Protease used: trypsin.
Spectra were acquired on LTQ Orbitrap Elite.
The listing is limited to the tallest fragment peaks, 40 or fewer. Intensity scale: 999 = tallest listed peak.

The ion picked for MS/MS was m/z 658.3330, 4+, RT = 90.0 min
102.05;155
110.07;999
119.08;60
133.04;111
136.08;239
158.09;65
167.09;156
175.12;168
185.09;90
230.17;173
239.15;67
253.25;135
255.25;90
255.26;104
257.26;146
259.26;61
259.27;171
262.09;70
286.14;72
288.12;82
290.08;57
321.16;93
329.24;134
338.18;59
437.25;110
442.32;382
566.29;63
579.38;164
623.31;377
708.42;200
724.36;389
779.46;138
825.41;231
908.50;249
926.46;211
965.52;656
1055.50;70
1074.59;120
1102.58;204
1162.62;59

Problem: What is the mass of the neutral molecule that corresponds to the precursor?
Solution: It is 2629.303 Da, since (m/z − 1.00728) × 4 gives that value.

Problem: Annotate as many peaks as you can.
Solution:
175.12	y1 +R
338.18	y2 +Y
437.25	y3 +V
566.29	y4 +E
623.31	y5 +G
724.36	y6 +T
825.41	y7 +T
926.46	y8 +T
1055.50	y9 +E
329.24	b1 +[+229.1629]-V
442.32	b2 +L
579.38	b3 +H
708.42	b4 +E
779.46	b5 +A
908.50	b6 +E
965.52	b7 +G
1102.58	b8 +H
158.09	y1-NH3
321.16	y2-NH3
1074.59	a8
262.09	internal TC[+57.0215]
286.14	internal GEV
288.12	internal TGE
290.08	internal C[+57.0215]E
102.05	imm. E
110.07	imm. H
133.04	imm. C(cam)
136.08	imm. Y
230.17	cleaved tag

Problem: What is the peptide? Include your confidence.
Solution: [+229.1629]-VLHEAEGHIVTC[+57.0215]ETTTGEVYR
Chance of being right: 99%

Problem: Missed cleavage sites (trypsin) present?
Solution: No missed sites.

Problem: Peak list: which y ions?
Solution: y1, y2, y3, y4, y5, y6, y7, y8 and y9.